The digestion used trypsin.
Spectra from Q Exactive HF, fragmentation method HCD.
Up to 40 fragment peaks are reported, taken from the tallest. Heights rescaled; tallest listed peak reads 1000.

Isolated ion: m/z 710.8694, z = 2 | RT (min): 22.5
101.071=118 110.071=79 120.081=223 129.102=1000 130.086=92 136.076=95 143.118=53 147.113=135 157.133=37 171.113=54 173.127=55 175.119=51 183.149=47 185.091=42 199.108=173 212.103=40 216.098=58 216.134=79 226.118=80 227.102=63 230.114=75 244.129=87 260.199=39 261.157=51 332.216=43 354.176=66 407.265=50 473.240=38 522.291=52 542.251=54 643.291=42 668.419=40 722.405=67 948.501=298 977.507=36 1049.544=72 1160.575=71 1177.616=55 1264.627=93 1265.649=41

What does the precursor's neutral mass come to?
The m/z less the proton mass (1.00728), all multiplied by 2, is 1419.724 Da.

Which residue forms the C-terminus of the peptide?
Lysine, K.

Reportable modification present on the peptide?
Yes. On the peptide: carbamylation on the N-terminus.

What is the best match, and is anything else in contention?
[Carbamyl]-LSQTPESLDFLK
Probability: 0.85

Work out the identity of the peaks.
129.10 = a_1, 948.50 = y_8, 120.08 = imm F, 199.11 = int(TP), 147.11 = y_1, 101.07 = imm Q, 1264.63 = y_11, 130.09 = y_1-NH3, 244.13 = b_2, 226.12 = b_2-H2O, 216.13 = a_2, 230.11 = int(QT), 1049.54 = y_9, 1160.58 = y_10-NH3, 722.41 = y_6, 354.18 = b_3-H2O, 227.10 = int(PE), 216.10 = int(SQ), 1177.62 = y_10, 171.11 = int(TP-CO), 522.29 = y_4, 261.16 = int(FL), 407.27 = y_3, 212.10 = int(QT-H2O), 260.20 = y_2, 473.24 = b_4

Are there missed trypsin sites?
Missed sites: 0.